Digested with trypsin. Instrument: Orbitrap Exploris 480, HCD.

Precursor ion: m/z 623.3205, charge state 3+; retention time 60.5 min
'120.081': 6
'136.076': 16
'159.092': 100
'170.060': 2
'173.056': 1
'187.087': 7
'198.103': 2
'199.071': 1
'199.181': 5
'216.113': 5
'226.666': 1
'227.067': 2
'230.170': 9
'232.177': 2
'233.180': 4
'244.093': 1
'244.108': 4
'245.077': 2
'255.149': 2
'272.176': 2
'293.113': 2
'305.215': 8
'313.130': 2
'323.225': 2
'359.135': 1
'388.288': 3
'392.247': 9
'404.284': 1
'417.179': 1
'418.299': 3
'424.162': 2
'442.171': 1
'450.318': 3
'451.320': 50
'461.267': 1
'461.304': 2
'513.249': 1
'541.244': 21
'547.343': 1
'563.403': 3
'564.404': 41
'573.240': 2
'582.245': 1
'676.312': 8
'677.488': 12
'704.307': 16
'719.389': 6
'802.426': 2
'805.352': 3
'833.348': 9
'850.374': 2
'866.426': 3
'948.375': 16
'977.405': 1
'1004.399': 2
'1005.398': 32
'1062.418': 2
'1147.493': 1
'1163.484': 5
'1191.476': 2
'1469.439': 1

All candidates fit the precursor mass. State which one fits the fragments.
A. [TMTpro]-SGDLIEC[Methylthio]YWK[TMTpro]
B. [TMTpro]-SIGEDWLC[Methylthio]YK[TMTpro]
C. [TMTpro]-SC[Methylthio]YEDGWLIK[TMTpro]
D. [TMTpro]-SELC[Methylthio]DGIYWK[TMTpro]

Result: C, [TMTpro]-SC[Methylthio]YEDGWLIK[TMTpro]. Matched b and y ion counts: 2 for A, 2 for B, 10 for C and 2 for D.

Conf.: very high
Fragment ions:
| m/z | ion |
|---|---|
| 136.076 | immonium Y |
| 159.092 | immonium W |
| 173.056 | int(DG) |
| 216.113 | int(GW-CO) |
| 227.067 | int(ED-H2O) |
| 244.108 | int(GW) |
| 245.077 | int(ED) |
| 293.113 | int(YE) |
| 305.215 | intact tag |
| 359.135 | int(DGW) |
| 392.247 | b(1) |
| 451.320 | y(1) |
| 513.249 | a(2) |
| 541.244 | b(2) |
| 564.404 | y(2) |
| 676.312 | a(3) |
| 677.488 | y(3) |
| 704.307 | b(3) |
| 805.352 | a(4) |
| 833.348 | b(4) |
| 948.375 | b(5) |
| 977.405 | a(6) |
| 1005.398 | b(6) |
| 1163.484 | a(7) |
| 1191.476 | b(7) |